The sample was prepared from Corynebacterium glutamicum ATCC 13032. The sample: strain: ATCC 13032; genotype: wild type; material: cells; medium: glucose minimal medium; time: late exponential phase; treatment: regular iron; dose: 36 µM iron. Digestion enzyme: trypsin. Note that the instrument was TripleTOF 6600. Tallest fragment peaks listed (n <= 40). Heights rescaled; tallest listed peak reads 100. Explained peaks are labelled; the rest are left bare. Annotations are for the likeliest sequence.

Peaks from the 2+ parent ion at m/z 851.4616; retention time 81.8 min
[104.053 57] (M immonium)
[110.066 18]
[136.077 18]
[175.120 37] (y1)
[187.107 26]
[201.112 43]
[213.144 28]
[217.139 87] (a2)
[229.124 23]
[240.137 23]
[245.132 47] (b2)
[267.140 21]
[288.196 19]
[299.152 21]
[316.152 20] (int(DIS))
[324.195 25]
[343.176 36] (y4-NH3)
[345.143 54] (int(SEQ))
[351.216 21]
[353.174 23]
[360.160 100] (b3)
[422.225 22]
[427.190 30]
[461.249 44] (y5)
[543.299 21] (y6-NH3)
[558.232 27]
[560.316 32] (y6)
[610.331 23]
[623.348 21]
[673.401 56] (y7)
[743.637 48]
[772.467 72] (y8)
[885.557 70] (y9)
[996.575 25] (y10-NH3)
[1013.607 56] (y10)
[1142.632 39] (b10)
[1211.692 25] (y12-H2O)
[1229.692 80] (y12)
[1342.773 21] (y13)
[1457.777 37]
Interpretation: MLDISEQIVLVTGGAR [confident]
Modified residues: none; Elemental formula: C73H128N20O24S; Calculated mass: 1700.9131 Da; Error: -2.6 ppm; Matched intensity: 65%; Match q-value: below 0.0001; Protein: Dehydrogenases with different specificities (Related to short-chain alcohol dehydrogenases) (Cgl0719, Q8NSF7); Location: 1-16; Protein's organism: Corynebacterium glutamicum; Residues the ladder does not order: M1-L2, S5-E6, T12-A15